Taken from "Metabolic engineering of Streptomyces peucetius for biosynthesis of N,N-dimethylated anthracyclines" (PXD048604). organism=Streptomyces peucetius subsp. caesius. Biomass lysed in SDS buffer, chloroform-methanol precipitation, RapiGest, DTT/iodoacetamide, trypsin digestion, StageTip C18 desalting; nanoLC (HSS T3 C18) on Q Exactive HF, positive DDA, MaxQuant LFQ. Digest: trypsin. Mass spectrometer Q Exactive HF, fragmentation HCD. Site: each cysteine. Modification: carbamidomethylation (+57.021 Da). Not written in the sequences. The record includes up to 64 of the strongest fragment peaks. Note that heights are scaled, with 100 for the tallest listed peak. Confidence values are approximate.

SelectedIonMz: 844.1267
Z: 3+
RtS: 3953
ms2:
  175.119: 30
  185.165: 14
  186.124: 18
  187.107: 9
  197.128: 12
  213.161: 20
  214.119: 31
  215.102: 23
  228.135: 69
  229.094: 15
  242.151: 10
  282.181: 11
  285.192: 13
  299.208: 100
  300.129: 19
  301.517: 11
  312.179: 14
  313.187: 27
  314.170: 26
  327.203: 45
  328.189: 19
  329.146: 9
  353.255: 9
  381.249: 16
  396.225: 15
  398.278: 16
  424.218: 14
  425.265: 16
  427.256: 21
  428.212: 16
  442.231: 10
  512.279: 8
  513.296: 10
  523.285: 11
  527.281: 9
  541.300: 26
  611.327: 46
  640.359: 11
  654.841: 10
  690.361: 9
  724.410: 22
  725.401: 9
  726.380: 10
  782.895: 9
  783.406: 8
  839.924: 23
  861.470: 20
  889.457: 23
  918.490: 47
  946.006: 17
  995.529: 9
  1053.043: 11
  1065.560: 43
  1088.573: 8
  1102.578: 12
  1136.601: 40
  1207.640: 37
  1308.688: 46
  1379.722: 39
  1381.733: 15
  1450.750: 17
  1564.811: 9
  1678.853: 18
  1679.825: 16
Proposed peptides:
* LGGVVDVLVNNAATAAFGHLGELHR	99%
Modified residues: none; Monoisotopic mass: 2529.3452 Da; Error: +5.2 ppm; Backbone bonds with an ion: 21 of 24; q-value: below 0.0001; Protein: Daunorubicin-doxorubicin polyketide synthase (dnrH, Q54810); Order taken from the database: L1-G3, G21-E22
Assigned peaks:
m/z 175.119: y1+
m/z 312.179: y2+
m/z 425.265: y3+
m/z 611.327: y5+
m/z 724.410: y6+
m/z 861.470: y7+
m/z 918.490: y8+
m/z 1065.560: y9+
m/z 1136.601: y10+
m/z 1207.640: y11+
m/z 1308.688: y12+
m/z 654.841: y12++
m/z 1379.722: y13+
m/z 690.361: y13++
m/z 1450.750: y14+
m/z 1564.811: y15+
m/z 782.895: y15++
m/z 1678.853: y16+
m/z 839.924: y16++
m/z 889.457: y17++
m/z 946.006: y18++
m/z 995.529: y19++
m/z 1053.043: y20++
m/z 1102.578: y21++
m/z 228.135: b3+
m/z 327.203: b4+
m/z 541.300: b6+
m/z 640.359: b7+
m/z 523.285: b6-H2O+
m/z 299.208: a4+
m/z 185.165: int VL-CO
m/z 186.124: int VN-CO
m/z 187.107: int VD-CO
m/z 213.161: int VL
m/z 214.119: int VN
m/z 215.102: int VD
m/z 229.094: int NN
m/z 300.129: int NNA
m/z 313.187: int GGVV
m/z 314.170: int VVD
m/z 328.189: int DVL
m/z 427.256: int VDVL